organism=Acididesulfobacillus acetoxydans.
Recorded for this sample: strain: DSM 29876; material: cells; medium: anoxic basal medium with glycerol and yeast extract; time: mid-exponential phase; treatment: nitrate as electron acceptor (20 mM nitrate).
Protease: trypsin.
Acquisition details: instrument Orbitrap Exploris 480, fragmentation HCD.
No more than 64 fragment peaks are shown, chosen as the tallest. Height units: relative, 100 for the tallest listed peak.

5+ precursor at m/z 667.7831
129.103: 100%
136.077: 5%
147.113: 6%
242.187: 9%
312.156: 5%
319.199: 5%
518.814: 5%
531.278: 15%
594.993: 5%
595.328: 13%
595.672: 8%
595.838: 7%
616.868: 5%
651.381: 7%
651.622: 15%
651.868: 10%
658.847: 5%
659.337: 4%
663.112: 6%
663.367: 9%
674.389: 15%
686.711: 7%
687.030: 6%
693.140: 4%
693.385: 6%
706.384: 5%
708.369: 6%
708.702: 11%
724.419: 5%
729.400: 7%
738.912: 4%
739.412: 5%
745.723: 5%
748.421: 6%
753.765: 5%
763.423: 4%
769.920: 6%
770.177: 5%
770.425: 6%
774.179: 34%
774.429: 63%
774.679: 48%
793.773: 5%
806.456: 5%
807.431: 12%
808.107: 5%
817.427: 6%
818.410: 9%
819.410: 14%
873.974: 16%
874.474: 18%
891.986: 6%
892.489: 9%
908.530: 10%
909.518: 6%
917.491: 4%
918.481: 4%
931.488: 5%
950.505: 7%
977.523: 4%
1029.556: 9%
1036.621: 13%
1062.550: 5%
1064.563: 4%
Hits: {"IKPLDDRVLVKPVDPVEKTQSGIYLPDTAK": "80%", "IKPLDDRVVLKPVDPVEKTQSGIYLPDTAK": "5%"}
The peaks leave doubt about the order of one residue pair.
Labelled peaks (first sequence): y1 (147.113) | y3 (319.199) | y5 (531.278) | y7 (807.431) | y9 (977.523) | y10 (1064.563) | y16^2 (873.974) | y17^2 (931.488) | y19^2 (1029.556) | y19^3 (686.711) | y20^3 (729.400) | b2 (242.187) | y1-H2O (129.103) | imm Y (136.077) | y16^2 M+1 (874.474)